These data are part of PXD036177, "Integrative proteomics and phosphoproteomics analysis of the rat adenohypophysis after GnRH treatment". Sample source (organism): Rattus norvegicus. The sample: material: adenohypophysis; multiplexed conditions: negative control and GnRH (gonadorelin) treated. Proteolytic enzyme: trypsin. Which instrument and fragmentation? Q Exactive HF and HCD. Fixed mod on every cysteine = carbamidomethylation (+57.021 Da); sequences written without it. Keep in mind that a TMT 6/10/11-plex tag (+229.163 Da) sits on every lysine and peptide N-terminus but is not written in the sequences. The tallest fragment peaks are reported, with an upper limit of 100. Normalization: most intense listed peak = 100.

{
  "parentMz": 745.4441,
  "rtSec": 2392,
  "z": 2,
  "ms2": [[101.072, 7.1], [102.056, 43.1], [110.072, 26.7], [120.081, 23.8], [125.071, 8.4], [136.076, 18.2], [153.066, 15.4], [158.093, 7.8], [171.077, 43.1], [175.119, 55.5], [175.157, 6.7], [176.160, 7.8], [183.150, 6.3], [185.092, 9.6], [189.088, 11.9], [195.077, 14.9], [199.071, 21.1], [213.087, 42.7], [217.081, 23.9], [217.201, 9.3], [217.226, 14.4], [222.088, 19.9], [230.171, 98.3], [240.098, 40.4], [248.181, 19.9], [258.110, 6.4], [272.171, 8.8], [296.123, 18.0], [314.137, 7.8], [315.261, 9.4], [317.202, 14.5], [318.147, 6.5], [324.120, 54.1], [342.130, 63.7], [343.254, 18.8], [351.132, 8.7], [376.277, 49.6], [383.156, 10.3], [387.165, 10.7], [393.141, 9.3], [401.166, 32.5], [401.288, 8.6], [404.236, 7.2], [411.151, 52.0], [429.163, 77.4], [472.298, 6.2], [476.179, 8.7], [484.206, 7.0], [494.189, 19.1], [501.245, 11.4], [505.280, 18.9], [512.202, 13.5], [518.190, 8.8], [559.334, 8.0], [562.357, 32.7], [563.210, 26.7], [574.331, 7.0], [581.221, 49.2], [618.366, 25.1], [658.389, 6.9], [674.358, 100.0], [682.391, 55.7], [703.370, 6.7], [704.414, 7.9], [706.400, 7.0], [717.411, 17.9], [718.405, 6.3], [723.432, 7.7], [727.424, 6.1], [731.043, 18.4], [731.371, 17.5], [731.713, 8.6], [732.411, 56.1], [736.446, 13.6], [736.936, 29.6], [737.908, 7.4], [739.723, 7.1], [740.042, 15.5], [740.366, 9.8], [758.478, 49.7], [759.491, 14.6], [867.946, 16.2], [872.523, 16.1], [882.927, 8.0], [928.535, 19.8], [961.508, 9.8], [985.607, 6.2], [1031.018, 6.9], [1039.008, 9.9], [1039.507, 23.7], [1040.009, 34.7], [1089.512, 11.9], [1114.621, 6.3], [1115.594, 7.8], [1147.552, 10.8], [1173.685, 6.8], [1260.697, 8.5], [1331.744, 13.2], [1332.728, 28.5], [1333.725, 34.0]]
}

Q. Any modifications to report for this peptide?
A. No, nothing to report.

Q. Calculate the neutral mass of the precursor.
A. In daltons, 1488.874, from (m/z − 1.00728) × 2.

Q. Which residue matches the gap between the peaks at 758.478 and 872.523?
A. Taking the difference yields 114.045, in agreement with asparagine (N), residue mass 114.043.

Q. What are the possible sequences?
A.
1. SSTLNPVWK (99%)

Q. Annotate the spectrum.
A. 230.171 intact tag; 732.411 b5; 758.478 y4; 376.277 y1; 562.357 y2; 736.936 prec-NH3(2+); 618.366 b4; 928.535 b7; 505.280 b3; 872.523 y5; 317.202 b1; 736.446 prec-H2O(2+); 704.414 a5; 404.236 b2; 1173.685 y8; 1114.621 b8; 985.607 y6

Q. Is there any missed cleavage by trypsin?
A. Count: 0.